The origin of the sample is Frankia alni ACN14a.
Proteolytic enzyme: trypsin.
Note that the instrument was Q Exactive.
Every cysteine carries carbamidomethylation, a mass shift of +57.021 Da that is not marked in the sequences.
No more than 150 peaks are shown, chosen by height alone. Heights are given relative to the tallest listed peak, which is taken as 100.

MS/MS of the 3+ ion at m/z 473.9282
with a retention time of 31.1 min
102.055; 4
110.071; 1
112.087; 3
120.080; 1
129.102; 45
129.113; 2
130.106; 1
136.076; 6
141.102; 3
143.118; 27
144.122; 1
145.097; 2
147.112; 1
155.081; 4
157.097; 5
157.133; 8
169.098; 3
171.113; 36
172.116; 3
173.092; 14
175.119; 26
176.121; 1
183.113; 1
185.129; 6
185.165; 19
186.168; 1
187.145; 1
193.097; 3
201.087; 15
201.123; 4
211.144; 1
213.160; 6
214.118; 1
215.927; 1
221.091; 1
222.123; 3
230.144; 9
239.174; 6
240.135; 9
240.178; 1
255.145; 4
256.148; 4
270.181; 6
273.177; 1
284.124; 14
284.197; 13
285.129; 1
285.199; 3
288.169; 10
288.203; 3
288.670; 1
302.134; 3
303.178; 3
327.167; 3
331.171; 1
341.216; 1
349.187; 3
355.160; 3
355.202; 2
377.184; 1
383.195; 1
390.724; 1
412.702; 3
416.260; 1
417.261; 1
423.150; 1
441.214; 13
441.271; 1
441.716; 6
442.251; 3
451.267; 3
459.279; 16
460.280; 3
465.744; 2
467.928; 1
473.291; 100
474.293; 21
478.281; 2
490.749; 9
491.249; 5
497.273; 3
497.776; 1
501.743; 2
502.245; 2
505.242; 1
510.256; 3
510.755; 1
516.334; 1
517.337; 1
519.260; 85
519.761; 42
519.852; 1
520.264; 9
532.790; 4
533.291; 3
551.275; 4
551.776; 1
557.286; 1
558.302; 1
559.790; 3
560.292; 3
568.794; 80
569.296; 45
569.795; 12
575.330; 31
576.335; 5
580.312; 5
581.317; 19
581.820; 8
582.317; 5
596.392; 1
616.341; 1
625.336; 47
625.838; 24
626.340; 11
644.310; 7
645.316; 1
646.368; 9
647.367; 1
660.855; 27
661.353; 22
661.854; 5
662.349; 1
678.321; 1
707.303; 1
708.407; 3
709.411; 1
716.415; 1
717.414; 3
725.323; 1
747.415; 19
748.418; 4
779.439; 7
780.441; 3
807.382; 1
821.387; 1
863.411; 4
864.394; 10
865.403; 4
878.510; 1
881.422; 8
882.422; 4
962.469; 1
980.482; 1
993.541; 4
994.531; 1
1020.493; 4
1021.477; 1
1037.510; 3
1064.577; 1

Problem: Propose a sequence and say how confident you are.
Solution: VAIVGVGYSDAGRR
Match confidence: 99%

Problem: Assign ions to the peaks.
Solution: R-NH3 immonium (112.087), int(VG-CO) (129.102), R immonium (129.113), int(VG-CO) iso1 (130.106), Y immonium (136.076), a2 (143.118), a2 iso1 (144.122), int(VG) (157.097), int(AI-CO) (157.133), b2 (171.113), b2 iso1 (172.116), y1 (175.119), y1 iso1 (176.121), int(AI) (185.129), int(IV-CO) (185.165), int(IV-CO) iso1 (186.168), int(GY-CO) (193.097), int(IV) (213.160), int(GVG) (214.118), int(GY) (221.091), y4 2+ (230.144), int(IVG) (270.181), b3 (284.197), b3 iso1 (285.199), y6 2+ (331.171), int(AIVG) (341.216), int(GVGY) (377.184), y7 2+ (412.702), int(GYSD) (423.150), y8 2+ (441.214), y4-H2O (441.271), y8 2+ iso1 (441.716), y4-NH3 (442.251), y4 (459.279), y4 iso1 (460.280), prec-H2O 3+ (467.928), y9 2+ (490.749), y9 2+ iso1 (491.249), y10-H2O 2+ (510.256), y10-H2O 2+ iso1 (510.755), y10 2+ (519.260), y10 2+ iso1 (519.761), y10 2+ iso2 (520.264), y11-H2O 2+ (559.790), y11-H2O 2+ iso1 (560.292), y11 2+ (568.794), y11 2+ iso1 (569.296), y11 2+ iso2 (569.795), y12 2+ (625.336), y12 2+ iso1 (625.838), y12 2+ iso2 (626.340), y6-NH3 (644.310), y6-NH3 iso1 (645.316), y13 2+ (660.855), y13 2+ iso1 (661.353), y13 2+ iso2 (661.854), y7-NH3 (807.382), y8-H2O (863.411), y8-NH3 (864.394), y8-NH3 iso1 (865.403), y8 (881.422), y8 iso1 (882.422), y9 (980.482), y10-NH3 (1020.493), y10 (1037.510)

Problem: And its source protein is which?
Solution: Lipid transfer protein (FRAAL0409, Q0RTL4), residues 6 to 19.

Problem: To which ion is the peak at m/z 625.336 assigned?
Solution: m/z 625.336 is labelled y12 2+, which refers to the last 12 residues (IVGVGYSDAGRR), charge 2+.

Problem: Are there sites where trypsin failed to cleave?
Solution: Missed cleavage count: 1; located after R13.